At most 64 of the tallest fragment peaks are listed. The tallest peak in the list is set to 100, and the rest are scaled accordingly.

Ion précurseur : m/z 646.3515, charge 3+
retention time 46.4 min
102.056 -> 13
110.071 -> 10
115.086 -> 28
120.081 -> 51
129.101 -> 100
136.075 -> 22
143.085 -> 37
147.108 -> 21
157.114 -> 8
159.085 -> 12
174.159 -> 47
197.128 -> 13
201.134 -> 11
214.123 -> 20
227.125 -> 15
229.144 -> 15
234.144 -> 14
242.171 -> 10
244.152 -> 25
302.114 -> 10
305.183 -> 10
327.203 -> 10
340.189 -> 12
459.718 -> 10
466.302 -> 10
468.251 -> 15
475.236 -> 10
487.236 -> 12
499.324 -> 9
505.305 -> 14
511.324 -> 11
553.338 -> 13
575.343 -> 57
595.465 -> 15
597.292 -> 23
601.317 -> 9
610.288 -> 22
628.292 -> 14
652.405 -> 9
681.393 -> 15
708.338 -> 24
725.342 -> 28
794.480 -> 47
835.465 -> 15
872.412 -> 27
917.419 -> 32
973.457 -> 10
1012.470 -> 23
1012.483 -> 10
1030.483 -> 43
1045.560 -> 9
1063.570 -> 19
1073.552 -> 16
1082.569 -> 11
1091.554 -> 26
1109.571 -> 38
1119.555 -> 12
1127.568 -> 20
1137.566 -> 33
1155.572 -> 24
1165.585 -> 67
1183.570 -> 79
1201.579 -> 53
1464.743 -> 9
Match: AAALKPELLGTFQEYASK
Posterior probability: 99%
Lower-ranked matches: none close
Mods: none; Elemental formula: C89H141N21O27; Theoretical neutral mass: 1936.0306 Da; Mass error: +1.1 ppm; Intensity explained: 35%; Backbone bonds with an ion: 11 of 17; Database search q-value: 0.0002; Peptide ends: one end was not made by the enzyme
Identified fragments: 102.056 [imm. E], 115.086 [a2], 120.081 [imm. F], 129.101 [y1-H2O], 136.075 [imm. Y], 234.144 [y2], 305.183 [y3], 327.203 [b4], 340.189 [internal PEL], 468.251 [y4], 487.236 [y8++], 597.292 [y5], 681.393 [b7], 725.342 [y6], 794.480 [b8], 872.412 [y7], 973.457 [y8], 1012.470 [y9-H2O], 1030.483 [y9], 1464.743 [y13-H2O]

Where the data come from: Digestion enzyme: trypsin.